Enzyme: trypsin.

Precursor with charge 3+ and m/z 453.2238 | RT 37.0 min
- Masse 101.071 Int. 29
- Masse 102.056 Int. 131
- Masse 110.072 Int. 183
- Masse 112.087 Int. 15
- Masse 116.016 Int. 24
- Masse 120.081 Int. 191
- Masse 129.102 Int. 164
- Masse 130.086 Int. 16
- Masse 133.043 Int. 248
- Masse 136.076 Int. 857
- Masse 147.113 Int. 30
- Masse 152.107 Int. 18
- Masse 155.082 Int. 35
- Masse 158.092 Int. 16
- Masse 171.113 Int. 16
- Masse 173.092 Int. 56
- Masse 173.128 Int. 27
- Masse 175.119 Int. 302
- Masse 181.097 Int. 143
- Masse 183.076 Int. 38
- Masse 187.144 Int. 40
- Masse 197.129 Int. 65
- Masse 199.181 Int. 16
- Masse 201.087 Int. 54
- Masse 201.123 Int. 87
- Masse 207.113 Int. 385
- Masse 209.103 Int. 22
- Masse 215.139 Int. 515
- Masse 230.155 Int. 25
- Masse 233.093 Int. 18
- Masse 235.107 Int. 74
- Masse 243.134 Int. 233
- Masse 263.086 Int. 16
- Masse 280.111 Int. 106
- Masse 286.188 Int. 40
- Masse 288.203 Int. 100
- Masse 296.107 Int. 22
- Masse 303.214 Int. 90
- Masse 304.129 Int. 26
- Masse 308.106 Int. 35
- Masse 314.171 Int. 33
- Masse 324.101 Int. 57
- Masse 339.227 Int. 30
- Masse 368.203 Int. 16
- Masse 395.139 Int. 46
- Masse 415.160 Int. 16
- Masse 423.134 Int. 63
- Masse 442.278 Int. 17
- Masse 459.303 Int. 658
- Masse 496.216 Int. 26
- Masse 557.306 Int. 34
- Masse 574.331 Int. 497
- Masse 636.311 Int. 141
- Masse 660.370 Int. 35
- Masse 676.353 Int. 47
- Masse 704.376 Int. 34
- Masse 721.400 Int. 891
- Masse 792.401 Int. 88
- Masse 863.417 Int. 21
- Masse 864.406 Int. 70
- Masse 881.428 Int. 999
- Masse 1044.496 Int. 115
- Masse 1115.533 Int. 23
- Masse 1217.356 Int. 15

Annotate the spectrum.
175.119  y1
303.214  y2
459.303  y4
230.155  y4 2+
574.331  y5
721.400  y6
881.428  y7
1044.496  y8
1115.533  y9
243.134  b2
314.171  b3
158.092  y1-NH3
286.188  y2-NH3
442.278  y4-NH3
557.306  y5-NH3
704.376  y6-NH3
863.417  y7-H2O
864.406  y7-NH3
215.139  a2
173.092  EA-CO internal
183.076  EA-H2O internal
201.087  EA internal
207.113  AY-CO internal
235.107  AY internal
280.111  C(cam)F-CO internal
296.107  YC(cam)-CO internal
308.106  C(cam)F internal
324.101  YC(cam) internal
395.139  AYC(cam) internal
423.134  C(cam)FD internal
102.056  immonium E
112.087  immonium R-NH3
120.081  immonium F
133.043  immonium C(cam)
136.076  immonium Y

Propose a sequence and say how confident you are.
#1 LEAYC(cam)FDGVKR: 99%

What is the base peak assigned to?
The signal at m/z 881.428 corresponds to y7, namely the last 7 residues (CFDGVKR), charge 1+.

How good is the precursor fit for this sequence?
Calc. m/z 453.2238, error 0.0 ppm.

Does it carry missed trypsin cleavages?
Yes, 1; the enzyme did not cut after K10.

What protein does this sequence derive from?
Eukaryotic translation initiation factor 4C (G4VMA1), residues 47 to 57.